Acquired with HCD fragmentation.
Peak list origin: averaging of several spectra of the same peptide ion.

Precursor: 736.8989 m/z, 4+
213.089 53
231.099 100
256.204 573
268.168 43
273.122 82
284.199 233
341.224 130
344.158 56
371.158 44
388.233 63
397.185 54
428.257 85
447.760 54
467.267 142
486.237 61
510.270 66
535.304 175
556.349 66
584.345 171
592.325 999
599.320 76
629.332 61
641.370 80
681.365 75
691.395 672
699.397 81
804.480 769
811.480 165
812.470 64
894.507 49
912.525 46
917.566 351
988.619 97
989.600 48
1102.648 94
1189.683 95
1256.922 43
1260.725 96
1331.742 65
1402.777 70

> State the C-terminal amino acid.
Arginine [R].

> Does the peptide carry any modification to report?
Yes - carbamidomethylation on the N-terminus.

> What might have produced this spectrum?
(+57.02)-IIGSGVGGITETDATLAAASNAILVGFNVR 99%

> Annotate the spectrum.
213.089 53 TE-H2O internal
231.099 100 TE internal
256.204 573 a2
268.168 43 ?
273.122 82 ASN internal
284.199 233 b2
341.224 130 b3
344.158 56 AASN internal
371.158 44 ?
388.233 63 y3
397.185 54 ?
428.257 85 b4
447.760 54 ?
467.267 142 b5-H2O
486.237 61 ?
510.270 66 ?
535.304 175 y4
556.349 66 a6
584.345 171 b6
592.325 999 y5
599.320 76 ?
629.332 61 ?
641.370 80 b7
681.365 75 ?
691.395 672 y6
699.397 81 ?
804.480 769 y7
811.480 165 b9
812.470 64 b9 13C
894.507 49 b10-H2O
912.525 46 b10
917.566 351 y8
988.619 97 ?
989.600 48 ?
1102.648 94 y10
1189.683 95 y11
1256.922 43 ?
1260.725 96 y12
1331.742 65 y13
1402.777 70 y14

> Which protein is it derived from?
Translation initiation factor IF-2 (infB, P0A705), residues 720 to 749.

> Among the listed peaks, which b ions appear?
b2, b3, b4, b6, b7, b9 and b10.

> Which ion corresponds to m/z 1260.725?
The ion y12 gives the peak at m/z 1260.725; it corresponds to the last 12 residues (ASNAILVGFNVR), charge 1+.